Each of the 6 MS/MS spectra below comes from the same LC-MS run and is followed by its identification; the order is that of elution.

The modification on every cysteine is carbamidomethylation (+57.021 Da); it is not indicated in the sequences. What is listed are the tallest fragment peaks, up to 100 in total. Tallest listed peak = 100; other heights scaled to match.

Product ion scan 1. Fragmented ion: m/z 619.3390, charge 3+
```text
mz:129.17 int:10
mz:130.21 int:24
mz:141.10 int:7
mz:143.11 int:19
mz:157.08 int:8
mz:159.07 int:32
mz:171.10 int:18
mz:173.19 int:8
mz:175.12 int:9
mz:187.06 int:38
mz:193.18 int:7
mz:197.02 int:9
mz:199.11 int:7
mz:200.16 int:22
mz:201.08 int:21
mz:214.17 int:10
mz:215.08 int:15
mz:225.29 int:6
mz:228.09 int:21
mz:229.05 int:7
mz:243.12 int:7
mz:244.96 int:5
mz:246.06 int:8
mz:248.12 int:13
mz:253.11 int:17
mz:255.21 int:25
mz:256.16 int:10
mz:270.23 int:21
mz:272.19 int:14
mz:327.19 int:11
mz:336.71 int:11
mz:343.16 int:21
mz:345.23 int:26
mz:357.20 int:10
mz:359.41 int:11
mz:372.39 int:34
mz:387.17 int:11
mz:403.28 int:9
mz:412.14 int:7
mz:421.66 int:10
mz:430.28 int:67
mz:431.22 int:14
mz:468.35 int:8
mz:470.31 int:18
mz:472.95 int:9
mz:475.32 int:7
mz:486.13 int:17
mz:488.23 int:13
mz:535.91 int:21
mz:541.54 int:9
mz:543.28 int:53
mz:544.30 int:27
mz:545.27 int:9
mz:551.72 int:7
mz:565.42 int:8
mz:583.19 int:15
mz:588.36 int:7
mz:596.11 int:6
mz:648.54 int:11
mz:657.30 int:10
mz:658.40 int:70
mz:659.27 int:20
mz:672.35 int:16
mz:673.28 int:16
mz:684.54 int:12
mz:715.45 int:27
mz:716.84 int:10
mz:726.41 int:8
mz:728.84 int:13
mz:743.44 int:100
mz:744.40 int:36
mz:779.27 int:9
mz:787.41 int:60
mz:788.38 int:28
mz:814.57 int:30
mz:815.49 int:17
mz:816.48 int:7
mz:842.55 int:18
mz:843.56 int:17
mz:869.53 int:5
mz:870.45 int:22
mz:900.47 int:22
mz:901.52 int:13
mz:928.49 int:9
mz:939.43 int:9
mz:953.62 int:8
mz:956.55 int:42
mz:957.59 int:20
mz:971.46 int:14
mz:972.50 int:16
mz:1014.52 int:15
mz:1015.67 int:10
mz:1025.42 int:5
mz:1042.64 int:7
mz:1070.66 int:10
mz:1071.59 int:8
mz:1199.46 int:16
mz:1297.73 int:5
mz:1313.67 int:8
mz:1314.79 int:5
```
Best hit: LRPTFGAVNLEDISAPR
How sure: near certain
Measured neutral mass: 1854.995 Da
Annotation:
- 743.44: b7
- 658.40: y6
- 430.28: y4
- 787.41: y7
- 543.28: y5
- 956.55: b9
- 744.40: b7 isotope
- 372.39: b7^2+
- 788.38: y7 isotope
- 715.45: a7
- 255.21: y2-NH3
- 900.47: y8
- 270.23: b2
- 343.16: y3
- 659.27: y6 isotope
- 957.59: b9 isotope
- 842.55: b8
- 672.35: b6
- 1014.52: y9
- 272.19: y2
- 431.22: y4 isotope
- 901.52: y8 isotope
- 336.71: b6^2+
- 648.54: b12-H2O^2+
- 657.30: b12^2+
- 1015.67: y9 isotope
- 175.12: y1
- 468.35: b4
- 726.41: b7-NH3
- 1313.67: b12
- 157.08: y1-H2O
- 1314.79: b12 isotope

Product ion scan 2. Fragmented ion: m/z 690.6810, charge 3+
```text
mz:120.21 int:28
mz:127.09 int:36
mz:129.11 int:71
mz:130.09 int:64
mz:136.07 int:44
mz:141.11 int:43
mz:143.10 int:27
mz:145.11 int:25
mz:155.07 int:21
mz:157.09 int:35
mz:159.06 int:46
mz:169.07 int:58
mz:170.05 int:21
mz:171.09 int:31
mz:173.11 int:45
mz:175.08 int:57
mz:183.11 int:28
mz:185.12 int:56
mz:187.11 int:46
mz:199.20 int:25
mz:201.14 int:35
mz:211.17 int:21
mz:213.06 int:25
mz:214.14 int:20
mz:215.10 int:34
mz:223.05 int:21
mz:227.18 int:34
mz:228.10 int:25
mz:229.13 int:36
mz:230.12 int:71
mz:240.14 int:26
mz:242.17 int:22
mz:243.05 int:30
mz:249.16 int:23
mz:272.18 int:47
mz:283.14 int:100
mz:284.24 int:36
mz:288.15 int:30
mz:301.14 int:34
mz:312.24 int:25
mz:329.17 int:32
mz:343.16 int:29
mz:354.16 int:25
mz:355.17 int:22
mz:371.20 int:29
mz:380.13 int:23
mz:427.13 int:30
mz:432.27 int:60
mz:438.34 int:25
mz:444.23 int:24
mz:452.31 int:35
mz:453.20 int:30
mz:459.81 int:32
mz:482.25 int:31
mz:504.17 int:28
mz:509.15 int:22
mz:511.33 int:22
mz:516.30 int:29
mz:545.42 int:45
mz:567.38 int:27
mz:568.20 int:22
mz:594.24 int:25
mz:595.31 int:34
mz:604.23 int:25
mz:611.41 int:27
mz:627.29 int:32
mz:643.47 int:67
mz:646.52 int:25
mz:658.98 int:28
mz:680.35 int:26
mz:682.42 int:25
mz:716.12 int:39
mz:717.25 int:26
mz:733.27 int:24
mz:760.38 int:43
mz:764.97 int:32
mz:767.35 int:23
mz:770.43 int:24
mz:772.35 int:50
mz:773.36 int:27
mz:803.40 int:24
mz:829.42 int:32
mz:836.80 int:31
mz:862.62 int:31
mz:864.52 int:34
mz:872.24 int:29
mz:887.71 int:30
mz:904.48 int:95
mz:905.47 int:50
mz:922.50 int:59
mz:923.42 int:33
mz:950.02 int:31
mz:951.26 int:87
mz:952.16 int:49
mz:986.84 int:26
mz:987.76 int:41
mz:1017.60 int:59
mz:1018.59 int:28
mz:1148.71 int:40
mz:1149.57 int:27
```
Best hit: GDGVDVLEHMIGSNTLTGVR
How sure: near certain
Measured neutral mass: 2069.021 Da
Annotation:
- 904.48: y9
- 230.12: b3
- 643.47: y12^2+
- 432.27: y4
- 922.50: b9
- 1017.60: y10
- 175.08: y1
- 905.47: y9 isotope
- 173.11: b2
- 545.42: y5
- 760.38: y7
- 1148.71: y11
- 923.42: b9 isotope
- 329.17: b4
- 1018.59: y10 isotope
- 1149.57: y11 isotope
- 646.52: y6
- 145.11: a2
- 444.23: b5
- 767.35: b8-H2O
- 155.07: b2-H2O

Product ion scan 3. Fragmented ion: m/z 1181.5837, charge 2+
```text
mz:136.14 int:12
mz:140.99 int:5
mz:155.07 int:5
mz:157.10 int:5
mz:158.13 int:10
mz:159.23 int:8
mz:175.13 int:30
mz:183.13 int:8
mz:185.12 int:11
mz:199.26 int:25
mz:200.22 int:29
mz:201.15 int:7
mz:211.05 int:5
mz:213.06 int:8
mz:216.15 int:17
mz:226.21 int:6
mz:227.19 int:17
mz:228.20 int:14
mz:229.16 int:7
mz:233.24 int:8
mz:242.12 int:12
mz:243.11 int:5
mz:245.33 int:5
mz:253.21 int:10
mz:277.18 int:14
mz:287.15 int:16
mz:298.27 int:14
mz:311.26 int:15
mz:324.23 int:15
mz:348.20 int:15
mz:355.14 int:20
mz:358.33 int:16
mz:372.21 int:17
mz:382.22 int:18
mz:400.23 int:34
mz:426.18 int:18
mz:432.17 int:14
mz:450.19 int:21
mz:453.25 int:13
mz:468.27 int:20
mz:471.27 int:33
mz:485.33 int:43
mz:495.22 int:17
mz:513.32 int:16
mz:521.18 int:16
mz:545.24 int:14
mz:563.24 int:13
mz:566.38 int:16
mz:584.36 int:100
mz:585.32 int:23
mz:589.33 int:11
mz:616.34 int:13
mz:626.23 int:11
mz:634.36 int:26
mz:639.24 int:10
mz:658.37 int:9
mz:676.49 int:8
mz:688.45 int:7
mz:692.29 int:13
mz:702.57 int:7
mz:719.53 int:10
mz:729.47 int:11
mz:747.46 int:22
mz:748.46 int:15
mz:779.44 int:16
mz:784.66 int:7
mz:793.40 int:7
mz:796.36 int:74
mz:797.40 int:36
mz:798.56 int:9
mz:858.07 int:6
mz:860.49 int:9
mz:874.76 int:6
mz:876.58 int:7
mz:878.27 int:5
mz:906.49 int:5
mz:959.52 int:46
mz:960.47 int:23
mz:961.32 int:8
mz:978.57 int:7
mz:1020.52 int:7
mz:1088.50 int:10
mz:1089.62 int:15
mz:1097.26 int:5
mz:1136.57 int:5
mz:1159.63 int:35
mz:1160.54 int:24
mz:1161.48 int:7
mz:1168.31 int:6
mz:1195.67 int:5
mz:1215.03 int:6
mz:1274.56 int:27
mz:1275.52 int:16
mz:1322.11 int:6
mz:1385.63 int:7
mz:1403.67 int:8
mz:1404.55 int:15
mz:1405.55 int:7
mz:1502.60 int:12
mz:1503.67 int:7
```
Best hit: LLASGAAYIVEDAEYPDVYFR
How sure: near certain
Measured neutral mass: 2361.153 Da
Annotation:
- 584.36: y4 or b7
- 796.36: y6
- 959.52: y7
- 485.33: y3
- 797.40: y6 isotope
- 1159.63: y9
- 175.13: y1
- 1274.56: y10
- 199.26: a2
- 1160.54: y9 isotope
- 960.47: y7 isotope
- 747.46: b8
- 468.27: y3-NH3
- 495.22: b6-H2O
- 227.19: b2
- 513.32: b6
- 779.44: y6-NH3
- 566.38: b7-H2O
- 1275.52: y10 isotope
- 298.27: b3
- 1502.60: y12
- 136.14: Imm-Y
- 729.47: b8-H2O
- 158.13: y1-NH3
- 1088.50: y8
- 860.49: b9
- 1403.67: y11
- 1503.67: y12 isotope
- 157.10: y1-H2O

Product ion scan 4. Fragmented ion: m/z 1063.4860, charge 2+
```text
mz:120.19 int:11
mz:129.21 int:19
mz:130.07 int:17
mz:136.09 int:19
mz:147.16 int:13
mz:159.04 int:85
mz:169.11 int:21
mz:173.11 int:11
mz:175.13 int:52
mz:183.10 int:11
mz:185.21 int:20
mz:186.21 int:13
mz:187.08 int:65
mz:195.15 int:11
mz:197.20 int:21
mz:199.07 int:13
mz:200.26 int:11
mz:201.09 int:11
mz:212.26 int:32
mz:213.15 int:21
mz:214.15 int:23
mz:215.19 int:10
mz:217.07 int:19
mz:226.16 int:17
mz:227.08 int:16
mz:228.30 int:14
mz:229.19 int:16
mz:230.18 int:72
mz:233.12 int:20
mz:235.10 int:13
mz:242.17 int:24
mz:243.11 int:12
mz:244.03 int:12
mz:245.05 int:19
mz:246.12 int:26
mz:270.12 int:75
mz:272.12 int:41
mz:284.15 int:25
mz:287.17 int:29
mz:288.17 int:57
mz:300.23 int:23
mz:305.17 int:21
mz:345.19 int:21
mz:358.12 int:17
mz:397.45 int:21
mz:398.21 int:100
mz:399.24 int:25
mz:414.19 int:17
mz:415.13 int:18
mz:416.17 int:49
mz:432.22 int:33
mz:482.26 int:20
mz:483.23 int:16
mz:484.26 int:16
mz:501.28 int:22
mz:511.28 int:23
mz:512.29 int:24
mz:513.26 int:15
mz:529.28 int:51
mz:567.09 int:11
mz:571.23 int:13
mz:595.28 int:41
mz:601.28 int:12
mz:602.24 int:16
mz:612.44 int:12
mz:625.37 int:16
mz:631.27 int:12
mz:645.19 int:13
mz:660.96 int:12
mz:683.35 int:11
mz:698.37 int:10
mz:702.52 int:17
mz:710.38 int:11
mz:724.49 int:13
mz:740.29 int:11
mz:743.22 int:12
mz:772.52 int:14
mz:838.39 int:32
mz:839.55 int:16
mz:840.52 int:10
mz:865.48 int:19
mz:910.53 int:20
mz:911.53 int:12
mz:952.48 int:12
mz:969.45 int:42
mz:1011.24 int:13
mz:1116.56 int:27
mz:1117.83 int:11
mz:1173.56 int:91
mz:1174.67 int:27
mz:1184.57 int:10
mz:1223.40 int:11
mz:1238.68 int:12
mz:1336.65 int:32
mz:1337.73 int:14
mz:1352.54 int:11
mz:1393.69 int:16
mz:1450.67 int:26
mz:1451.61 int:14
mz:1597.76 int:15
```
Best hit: DATQIFGGYGFMNEYSVAR
How sure: near certain
Measured neutral mass: 2124.957 Da
Annotation:
- 398.21: b4-H2O
- 1173.56: y10
- 159.04: a2
- 270.12: b3-H2O
- 187.08: b2
- 288.17: b3
- 175.13: y1
- 529.28: b5
- 416.17: b4
- 969.45: y8
- 595.28: y5
- 432.22: y4
- 1336.65: y11
- 838.39: y7
- 1116.56: y9
- 1174.67: y10 isotope
- 246.12: y2
- 1450.67: y13
- 512.29: b5-NH3
- 511.28: b5-H2O
- 501.28: a5
- 345.19: y3
- 169.11: b2-H2O
- 136.09: Imm-Y
- 1393.69: y12
- 839.55: y7 isotope
- 1597.76: y14
- 1337.73: y11 isotope
- 1451.61: y13 isotope
- 724.49: y6
- 952.48: y8-NH3
- 120.19: Imm-F

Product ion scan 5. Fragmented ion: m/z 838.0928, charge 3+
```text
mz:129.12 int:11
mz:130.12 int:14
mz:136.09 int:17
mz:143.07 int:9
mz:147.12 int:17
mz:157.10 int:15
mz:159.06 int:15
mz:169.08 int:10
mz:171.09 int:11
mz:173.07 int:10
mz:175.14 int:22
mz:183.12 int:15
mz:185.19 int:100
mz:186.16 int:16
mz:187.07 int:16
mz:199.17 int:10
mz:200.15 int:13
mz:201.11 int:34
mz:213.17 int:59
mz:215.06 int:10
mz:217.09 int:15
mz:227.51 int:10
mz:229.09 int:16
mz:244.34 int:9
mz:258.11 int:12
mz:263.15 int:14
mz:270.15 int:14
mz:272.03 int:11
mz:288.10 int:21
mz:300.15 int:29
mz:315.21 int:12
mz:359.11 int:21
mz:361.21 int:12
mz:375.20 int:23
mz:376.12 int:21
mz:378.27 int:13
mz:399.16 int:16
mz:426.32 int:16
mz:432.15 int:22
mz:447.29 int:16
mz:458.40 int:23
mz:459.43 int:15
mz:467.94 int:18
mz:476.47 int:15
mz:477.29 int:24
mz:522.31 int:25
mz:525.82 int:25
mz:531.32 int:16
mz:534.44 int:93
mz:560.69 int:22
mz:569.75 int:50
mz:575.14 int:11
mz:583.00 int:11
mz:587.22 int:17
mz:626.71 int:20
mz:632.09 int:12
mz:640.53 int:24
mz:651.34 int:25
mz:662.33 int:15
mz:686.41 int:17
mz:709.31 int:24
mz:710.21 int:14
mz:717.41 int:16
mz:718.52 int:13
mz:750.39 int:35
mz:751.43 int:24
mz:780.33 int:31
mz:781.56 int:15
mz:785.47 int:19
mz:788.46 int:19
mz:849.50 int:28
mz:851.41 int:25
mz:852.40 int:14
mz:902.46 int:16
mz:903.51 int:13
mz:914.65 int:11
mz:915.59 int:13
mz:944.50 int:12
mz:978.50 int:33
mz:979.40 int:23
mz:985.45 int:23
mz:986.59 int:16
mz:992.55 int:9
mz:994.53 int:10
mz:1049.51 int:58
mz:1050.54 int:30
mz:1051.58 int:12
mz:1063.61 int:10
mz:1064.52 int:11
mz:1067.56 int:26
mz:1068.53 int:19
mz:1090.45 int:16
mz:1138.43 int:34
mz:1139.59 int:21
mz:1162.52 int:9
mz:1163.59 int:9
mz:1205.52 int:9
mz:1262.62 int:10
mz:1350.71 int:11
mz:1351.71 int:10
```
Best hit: VLPPHDYVAATDAIAEVVEM(+15.99)VEK
How sure: near certain
Measured neutral mass: 2511.257 Da
Annotation:
- 185.19: a2
- 213.17: b2
- 1049.51: y9
- 750.39: y6
- 978.50: y8
- 1050.54: y9 isotope
- 849.50: y7
- 651.34: y5
- 522.31: y4
- 640.53: b12^2+
- 375.20: y3
- 985.45: y18^2+
- 979.40: y8 isotope
- 136.09: Imm-Y
- 147.12: y1
- 130.12: y1-NH3
- 583.00: b11^2+
- 129.12: y1-H2O
- 1350.71: b13
- 1063.61: b10
- 1351.71: b13 isotope
- 1162.52: y10
- 992.55: b9

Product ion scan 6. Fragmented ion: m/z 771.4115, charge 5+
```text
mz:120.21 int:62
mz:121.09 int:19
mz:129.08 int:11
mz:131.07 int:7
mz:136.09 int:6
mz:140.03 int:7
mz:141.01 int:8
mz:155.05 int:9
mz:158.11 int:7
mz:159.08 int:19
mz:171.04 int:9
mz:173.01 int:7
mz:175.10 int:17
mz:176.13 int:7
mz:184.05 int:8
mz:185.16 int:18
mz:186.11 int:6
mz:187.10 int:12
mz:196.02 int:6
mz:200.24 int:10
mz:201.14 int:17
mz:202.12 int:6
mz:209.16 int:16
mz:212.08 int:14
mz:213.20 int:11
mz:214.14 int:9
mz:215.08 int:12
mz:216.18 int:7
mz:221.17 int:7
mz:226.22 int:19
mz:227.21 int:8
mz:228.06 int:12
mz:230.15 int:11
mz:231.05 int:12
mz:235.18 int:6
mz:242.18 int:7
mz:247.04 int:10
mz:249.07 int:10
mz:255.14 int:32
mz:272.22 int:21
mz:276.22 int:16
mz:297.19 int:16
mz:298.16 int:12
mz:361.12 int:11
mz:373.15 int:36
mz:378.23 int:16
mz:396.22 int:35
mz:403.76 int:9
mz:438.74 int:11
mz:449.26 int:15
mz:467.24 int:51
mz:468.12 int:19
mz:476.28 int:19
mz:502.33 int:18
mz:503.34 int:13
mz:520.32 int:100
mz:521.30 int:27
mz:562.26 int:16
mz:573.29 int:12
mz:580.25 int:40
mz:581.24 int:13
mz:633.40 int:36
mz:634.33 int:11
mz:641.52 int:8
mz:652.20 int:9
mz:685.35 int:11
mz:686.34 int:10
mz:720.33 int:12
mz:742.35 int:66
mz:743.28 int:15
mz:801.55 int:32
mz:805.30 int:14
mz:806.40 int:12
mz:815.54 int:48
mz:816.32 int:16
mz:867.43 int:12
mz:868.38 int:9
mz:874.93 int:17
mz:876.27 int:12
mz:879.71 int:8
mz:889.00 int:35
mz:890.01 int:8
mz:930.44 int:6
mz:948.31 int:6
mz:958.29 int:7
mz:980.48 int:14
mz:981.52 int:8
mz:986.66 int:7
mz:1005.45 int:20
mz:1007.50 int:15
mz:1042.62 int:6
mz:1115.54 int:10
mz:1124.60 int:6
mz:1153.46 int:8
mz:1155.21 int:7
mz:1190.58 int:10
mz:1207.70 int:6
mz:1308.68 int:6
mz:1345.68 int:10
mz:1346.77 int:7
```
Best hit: EEHALPGAAEFLQTLVDKERPFLVLTNNSIFTPR
How sure: very likely
Measured neutral mass: 3852.021 Da
Annotation:
- 520.32: y4
- 120.21: Imm-F
- 467.24: b4
- 580.25: b5
- 373.15: y3
- 633.40: y5
- 396.22: b3
- 255.14: y2-NH3
- 521.30: y4 isotope
- 272.22: y2
- 1005.45: b10
- 468.12: b4 isotope
- 502.33: y4-H2O
- 175.10: y1
- 562.26: b5-H2O
- 378.23: b3-H2O
- 449.26: b4-H2O
- 805.30: b8
- 581.24: b5 isotope
- 720.33: y6
- 231.05: a2
- 187.10: y3^2+
- 438.74: b9^2+
- 634.33: y5 isotope
- 158.11: y1-NH3
- 930.44: y8-H2O
- 1124.60: a11

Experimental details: Organism of origin: Mycolicibacterium smegmatis. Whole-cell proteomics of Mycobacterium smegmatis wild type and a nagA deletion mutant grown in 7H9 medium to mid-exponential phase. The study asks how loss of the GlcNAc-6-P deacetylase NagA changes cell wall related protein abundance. Experimental condition: material: whole cells; medium: Middlebrook 7H9; time: mid-exponential phase (OD600 0.8); genotype: nagA deletion mutant. Digestion enzyme: trypsin. The peptides were measured on Orbitrap Fusion. MS2 resolution: low (0.5 m/z tolerance).